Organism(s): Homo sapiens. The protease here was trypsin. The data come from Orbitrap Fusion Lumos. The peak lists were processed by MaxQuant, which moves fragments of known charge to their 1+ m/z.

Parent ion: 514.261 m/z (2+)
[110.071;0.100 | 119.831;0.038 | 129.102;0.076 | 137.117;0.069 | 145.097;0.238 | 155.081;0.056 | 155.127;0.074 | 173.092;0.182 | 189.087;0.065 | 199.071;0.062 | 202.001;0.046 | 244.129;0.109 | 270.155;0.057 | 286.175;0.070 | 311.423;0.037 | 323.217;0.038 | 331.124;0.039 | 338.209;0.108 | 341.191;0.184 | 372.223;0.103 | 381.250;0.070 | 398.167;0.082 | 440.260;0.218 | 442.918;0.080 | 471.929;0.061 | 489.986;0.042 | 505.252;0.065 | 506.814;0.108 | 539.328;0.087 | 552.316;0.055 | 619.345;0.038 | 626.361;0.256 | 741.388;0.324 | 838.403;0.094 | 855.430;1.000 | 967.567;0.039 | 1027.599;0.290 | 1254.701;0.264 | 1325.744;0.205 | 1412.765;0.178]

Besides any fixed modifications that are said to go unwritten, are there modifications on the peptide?
Yes. On the peptide: a heavy SILAC label on K10.

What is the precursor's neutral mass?
Subtract 1.00728 from the m/z and multiply the result by 2: 1026.507 Da.

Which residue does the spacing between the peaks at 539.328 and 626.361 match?
Here the gap is 87.033, a match for serine (S) with its residue mass of 87.032.

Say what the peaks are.
y(1) +K[Label:13C(6)15N(2)] = 155.127, y(2) +D = 270.155, y(3) +A = 341.191, y(4) +V = 440.260, y(5) +V = 539.328, y(6) +S = 626.361, y(7) +D = 741.388, y(8) +N = 855.430, b(2) +AT = 173.092, y(1)-H2O = 137.117, y(8)-NH3 = 838.403, b(2)-H2O = 155.081, a(2) = 145.097, precursor-H2O 2+ = 505.252, SVV internal = 286.175, TND internal = 331.124

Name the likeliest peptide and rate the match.
ATNDSVVADK[Label:13C(6)15N(2)] - 99%

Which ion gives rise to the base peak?
The annotation at m/z 855.430 is y(8), which stands for the last 8 residues (NDSVVADK), charge 1+.